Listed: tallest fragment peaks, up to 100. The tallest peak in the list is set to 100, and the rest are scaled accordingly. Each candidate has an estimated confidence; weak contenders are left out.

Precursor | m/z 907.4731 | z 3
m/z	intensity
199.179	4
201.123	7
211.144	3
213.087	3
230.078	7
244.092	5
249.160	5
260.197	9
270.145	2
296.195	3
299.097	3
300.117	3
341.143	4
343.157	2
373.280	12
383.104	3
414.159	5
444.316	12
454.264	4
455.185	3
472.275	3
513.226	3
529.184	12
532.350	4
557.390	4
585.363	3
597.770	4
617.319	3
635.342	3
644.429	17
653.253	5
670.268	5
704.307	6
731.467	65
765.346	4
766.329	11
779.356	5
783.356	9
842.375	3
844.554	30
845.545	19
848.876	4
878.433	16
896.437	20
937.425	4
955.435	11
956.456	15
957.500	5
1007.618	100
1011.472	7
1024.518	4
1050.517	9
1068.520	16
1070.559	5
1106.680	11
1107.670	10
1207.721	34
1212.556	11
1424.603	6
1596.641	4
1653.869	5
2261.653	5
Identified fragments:
m/z 201.123: TV internal
m/z 230.078: DN internal
m/z 244.092: GAD internal
m/z 260.197: y2
m/z 270.145: b3
m/z 341.143: PGAD internal
m/z 373.280: y3
m/z 444.316: y4
m/z 455.185: PGADN internal
m/z 513.226: b6
m/z 644.429: y6
m/z 731.467: y7
m/z 842.375: b9
m/z 844.554: y8
m/z 937.425: b10-H2O
m/z 955.435: b10
m/z 1007.618: y9
m/z 1050.517: b11-H2O
m/z 1068.520: b11
m/z 1106.680: y10
m/z 1207.721: y11
Putative IDs:
1) TAPGADNTNLIDNSETVYISSLALLK, firm, 99%
Mods: none
Molecular formula: C118H194N30O43
Cleavages seen: 14 of 25
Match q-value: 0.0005
Source protein: MPN domain-containing protein (SMACR_01502, A0A8S8ZL55)
Residues: 16-41
Species: Sordaria macrospora
Measured neutral mass: 2719.397 Da
Termini: one end was not made by the enzyme

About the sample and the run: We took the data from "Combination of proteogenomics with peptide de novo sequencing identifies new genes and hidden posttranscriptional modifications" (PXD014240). Sample species: Sordaria macrospora. Sample conditions: strain: R19027 (wild type); genotype: wild type; genome: PRJNA391581; material: mycelium; time: 7 days; medium: BMM liquid medium; method: trypsin digestion, pH 8. Cleavage enzyme: trypsin.